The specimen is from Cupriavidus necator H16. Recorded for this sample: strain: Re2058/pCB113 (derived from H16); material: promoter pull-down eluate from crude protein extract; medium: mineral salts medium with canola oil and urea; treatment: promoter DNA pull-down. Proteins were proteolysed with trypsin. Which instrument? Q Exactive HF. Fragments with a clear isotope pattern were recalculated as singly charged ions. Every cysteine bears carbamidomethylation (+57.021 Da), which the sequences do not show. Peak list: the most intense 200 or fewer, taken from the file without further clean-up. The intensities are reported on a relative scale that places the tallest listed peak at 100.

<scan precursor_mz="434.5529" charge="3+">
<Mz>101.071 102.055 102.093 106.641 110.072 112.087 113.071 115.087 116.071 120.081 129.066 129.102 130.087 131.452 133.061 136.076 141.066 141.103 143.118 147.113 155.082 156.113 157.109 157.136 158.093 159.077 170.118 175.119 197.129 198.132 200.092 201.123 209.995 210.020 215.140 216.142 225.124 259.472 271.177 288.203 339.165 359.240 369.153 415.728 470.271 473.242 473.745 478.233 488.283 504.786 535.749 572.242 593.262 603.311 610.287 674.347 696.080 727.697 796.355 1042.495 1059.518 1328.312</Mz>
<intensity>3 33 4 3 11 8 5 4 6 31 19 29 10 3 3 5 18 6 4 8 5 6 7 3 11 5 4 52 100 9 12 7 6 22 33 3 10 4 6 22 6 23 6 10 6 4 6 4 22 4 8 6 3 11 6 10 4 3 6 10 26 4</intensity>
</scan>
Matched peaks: 175.119 = y(1) +R | 288.203 = y(2) +L | 359.240 = y(3) +A | 488.283 = y(4) +E | 603.311 = y(5) +D | 674.347 = y(6) +A | 415.728 = y(7)^2+ +R | 473.242 = y(8)^2+ +D | 1059.518 = y(9) +N | 157.109 = y(1)-H2O | 158.093 = y(1)-NH3 | 271.177 = y(2)-NH3 | 470.271 = y(4)-H2O | 1042.495 = y(9)-NH3 | 225.124 = b(2)-H2O | 339.165 = b(3)-H2O | 796.355 = b(7)-H2O | 102.055 = a(1) | 215.140 = a(2) | 112.087 = Imm-R-NH3 | 216.142 = a(2) M+1
Potential peptides: {"ELNDRADEALR": "firm"}
Elemental formula: C52H88N18O21
Monoisotopic mass: 1300.6371 Da
Precursor mass error: -0.2 ppm
Matched intensity: 44%
Bonds covered: 9 of 10
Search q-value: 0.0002
From protein: Cell division protein ZapA (H16_A2974, Q0K7H1)
Protein positions: 89-99